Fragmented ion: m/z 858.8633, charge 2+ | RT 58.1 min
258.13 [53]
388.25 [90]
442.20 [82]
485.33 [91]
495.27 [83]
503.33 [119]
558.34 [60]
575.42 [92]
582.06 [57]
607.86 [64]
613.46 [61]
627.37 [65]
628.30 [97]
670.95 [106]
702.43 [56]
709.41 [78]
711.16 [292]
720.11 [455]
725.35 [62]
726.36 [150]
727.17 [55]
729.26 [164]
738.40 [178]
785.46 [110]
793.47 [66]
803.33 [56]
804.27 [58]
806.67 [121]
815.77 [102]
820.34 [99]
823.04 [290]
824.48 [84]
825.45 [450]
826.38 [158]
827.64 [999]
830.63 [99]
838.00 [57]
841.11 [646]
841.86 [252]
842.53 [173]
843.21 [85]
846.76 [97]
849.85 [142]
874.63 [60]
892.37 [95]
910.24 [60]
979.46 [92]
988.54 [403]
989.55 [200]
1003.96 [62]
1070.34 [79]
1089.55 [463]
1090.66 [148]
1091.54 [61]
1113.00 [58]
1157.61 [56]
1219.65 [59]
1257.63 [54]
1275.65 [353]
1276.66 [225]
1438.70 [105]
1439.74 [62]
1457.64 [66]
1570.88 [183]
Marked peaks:
b3 442.20
y5-NH3 558.34
y5 575.42
b5 628.30
y12^2 720.11
b6 729.26
y6 738.40
y7 825.45
y7 M+1 826.38
p-H2O^2 849.85
b7 892.37
b8 979.46
y8 988.54
y8 M+1 989.55
y9 1089.55
y9 M+1 1090.66
y11-H2O 1257.63
y11 1275.65
y11 M+1 1276.66
y12 1438.70
y12 M+1 1439.74
b12 1457.64
Top candidate: DYYGETYSYEDALK, 99%
Modifications: none; Formula: C78H105N15O29; Calculated mass: 1715.7203 Da; Share of listed intensity explained: 43%; Cleavages seen: 8 of 13; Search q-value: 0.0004; Species: Butyrivibrio fibrisolvens; Residues whose order the peaks leave open: D1-Y2, G4-E5, E10-A12, L13-K14

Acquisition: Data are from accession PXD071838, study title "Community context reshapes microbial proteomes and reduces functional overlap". Seven gut bacterial species were grown in YCFA medium with wheat straw fiber or fructose as single cultures, pairwise cultures and four-member consortia to test how community partners reshape each species' proteome. Cell pellets and culture supernatants were profiled by GeLC-MS/MS or fractionated shotgun proteomics. Digestion: trypsin. Tandem mass spectra were obtained by CID. Fragment tolerance: 0.5 m/z.